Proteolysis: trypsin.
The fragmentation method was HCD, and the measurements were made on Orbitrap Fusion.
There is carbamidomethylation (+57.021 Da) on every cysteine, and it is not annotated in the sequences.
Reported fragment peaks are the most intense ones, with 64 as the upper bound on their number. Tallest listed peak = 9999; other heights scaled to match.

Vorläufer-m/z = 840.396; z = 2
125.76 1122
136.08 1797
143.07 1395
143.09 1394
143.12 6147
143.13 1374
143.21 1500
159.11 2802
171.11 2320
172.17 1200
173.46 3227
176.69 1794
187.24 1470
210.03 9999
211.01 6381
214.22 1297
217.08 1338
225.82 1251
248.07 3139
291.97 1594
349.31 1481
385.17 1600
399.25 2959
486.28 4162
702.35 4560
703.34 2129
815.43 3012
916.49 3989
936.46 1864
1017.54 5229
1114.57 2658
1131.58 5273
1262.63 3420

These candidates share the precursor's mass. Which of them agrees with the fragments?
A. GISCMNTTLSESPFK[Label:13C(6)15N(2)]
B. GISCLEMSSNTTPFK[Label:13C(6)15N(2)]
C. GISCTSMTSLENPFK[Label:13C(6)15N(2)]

Select A (GISCMNTTLSESPFK[Label:13C(6)15N(2)]).

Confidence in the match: very high, 99%
Ion assignments: {"a2": 143.12, "b2": 171.11, "int(SE)": 217.08, "int(SC)": 248.07, "y3": 399.25, "y4": 486.28, "y6": 702.35, "y7": 815.43, "y8": 916.49, "y9": 1017.54, "y10": 1131.58, "y11": 1262.63}